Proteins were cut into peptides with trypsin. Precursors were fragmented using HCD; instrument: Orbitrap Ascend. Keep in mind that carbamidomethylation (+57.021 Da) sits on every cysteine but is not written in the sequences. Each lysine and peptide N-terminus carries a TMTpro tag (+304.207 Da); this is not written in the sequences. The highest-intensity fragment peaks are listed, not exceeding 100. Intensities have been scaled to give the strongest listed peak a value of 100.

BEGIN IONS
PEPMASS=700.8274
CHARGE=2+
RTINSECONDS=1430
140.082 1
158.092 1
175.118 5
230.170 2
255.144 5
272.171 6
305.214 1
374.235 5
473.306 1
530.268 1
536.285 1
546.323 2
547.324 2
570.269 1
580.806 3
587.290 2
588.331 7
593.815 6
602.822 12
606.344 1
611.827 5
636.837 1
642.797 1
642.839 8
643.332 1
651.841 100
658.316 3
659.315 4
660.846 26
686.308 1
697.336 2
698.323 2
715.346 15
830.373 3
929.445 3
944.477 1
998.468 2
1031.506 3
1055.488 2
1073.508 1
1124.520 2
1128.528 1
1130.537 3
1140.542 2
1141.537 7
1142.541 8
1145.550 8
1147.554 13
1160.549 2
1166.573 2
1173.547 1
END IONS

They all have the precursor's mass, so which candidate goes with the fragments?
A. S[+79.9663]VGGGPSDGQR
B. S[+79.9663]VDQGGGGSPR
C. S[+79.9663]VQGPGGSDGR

Answer: B (S[+79.9663]VDQGGGGSPR).

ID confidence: 99%
What each peak is: precursor-H3PO4²⁺ 651.841; y8 715.346; b3-H3PO4 588.331; y2 272.171; y2-NH3 255.144; y1 175.118; y9 830.373; y10 929.445; b9-H3PO4 1031.506; a3 658.316; y8-NH3 698.323; y7 587.290; y8-H2O 697.336; b2-H3PO4 473.306; y1-NH3 158.092; b8-H3PO4 944.477; cleaved tag 305.214; b3 686.308; y7-NH3 570.269; y6 530.268